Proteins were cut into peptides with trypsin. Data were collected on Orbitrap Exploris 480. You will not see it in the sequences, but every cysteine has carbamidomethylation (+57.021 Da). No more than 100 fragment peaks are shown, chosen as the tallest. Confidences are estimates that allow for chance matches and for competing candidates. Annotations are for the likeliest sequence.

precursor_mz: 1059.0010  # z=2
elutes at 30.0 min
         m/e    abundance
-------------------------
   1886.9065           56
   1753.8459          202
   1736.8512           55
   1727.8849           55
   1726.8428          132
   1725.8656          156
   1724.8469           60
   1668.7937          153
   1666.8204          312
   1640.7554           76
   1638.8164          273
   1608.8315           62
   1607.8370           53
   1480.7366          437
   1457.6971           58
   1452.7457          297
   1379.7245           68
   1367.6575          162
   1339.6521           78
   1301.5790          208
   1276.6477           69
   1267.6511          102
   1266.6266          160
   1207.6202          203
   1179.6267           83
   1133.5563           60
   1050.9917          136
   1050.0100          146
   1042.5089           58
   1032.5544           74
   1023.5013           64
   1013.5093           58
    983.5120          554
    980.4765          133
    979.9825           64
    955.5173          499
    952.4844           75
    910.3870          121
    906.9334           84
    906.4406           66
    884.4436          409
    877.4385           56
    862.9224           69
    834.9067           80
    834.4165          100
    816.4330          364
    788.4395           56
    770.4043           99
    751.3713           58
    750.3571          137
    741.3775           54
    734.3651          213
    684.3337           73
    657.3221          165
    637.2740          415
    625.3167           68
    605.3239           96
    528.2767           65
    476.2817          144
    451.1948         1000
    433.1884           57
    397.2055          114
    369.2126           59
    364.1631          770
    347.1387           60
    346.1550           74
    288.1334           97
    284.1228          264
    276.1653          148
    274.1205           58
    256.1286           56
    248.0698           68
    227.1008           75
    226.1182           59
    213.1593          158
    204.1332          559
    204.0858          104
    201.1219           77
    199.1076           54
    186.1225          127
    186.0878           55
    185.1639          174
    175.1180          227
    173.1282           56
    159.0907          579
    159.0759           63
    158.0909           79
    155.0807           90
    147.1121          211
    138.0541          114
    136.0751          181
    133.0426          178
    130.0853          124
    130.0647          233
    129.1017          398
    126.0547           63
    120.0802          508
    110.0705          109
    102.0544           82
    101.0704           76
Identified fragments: y1 +K 147.1121, y2 +G 204.1332, y3 +C 364.1631, y4 +S 451.1948, y5 +W 637.2740, y6 +L 750.3571, y7 +C 910.3870, y10 +PFF 1301.5790, y11 +R 1457.6971, y13^2+ +PL 834.4165, y14 +G 1724.8469, y14^2+ 862.9224, y15^2+ +S 906.4406, y16^2+ +F 979.9825, y17^2+ +S 1023.5013, b2 +AS 159.0759, b8 816.4330, b11 +PFF 1207.6202, b12 +C 1367.6575, b12^2+ 684.3337, b13 +L 1480.7366, b14 +W 1666.8204, b15 +S 1753.8459, b15^2+ 877.4385, y1-18 129.1017, y1-17 130.0853, y2-18 186.1225, y3-18 346.1550, y3-17 347.1387, y4-18 433.1884, b3-18 288.1334, b15-17 1736.8512, a8 788.4395, a11 1179.6267, a12 1339.6521, a13 1452.7457, a14 1638.8164, prec-18^2+ 1050.0100, internal GP 155.0807, internal SC 248.0698, internal CL 274.1205, imm. F 120.0802, imm. C(cam) 133.0426, imm. W 159.0907, y16^2+ 13C 980.4765
Matches:
1. ASFSGPLRPFFCLWSCGK 90%
Modifications: only the fixed ones
Elemental formula: C98H141N25O24S2
Intensity explained: 58%
Bonds covered: 14 of 17